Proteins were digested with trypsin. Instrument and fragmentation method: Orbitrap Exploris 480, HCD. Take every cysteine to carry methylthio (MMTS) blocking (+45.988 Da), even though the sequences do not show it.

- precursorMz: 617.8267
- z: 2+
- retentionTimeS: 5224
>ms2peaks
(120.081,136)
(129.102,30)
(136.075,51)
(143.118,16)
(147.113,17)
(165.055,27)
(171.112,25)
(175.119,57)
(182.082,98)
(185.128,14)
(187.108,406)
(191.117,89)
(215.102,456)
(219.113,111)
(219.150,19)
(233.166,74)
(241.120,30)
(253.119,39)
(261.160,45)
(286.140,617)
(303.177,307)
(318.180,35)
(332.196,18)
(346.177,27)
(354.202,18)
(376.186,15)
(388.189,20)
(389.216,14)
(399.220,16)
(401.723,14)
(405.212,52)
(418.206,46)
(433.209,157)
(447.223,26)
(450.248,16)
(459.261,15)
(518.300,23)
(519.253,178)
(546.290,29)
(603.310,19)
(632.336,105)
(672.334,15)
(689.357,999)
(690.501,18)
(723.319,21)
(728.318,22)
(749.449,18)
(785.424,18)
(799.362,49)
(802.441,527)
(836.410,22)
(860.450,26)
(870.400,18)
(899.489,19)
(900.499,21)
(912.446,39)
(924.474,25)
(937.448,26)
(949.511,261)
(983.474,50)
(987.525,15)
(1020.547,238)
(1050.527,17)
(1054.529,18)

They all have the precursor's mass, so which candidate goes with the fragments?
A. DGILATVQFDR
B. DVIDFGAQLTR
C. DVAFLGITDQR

Candidate C, DVAFLGITDQR.

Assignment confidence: 99%
Peak identities:
120.081: imm. F
143.118: internal VA-CO
171.112: internal VA
175.119: y1
187.108: a2
191.117: internal AF-CO
215.102: b2
219.113: internal AF
233.166: internal FL-CO
261.160: internal FL
286.140: b3
303.177: y2
318.180: internal VAF
332.196: internal AFL
389.216: internal AFLG
401.723: y7(2+)
405.212: a4
418.206: y3
433.209: b4
518.300: a5
519.253: y4
546.290: b5
603.310: b6
632.336: y5
672.334: y6-NH3
689.357: y6
802.441: y7
949.511: y8
1020.547: y9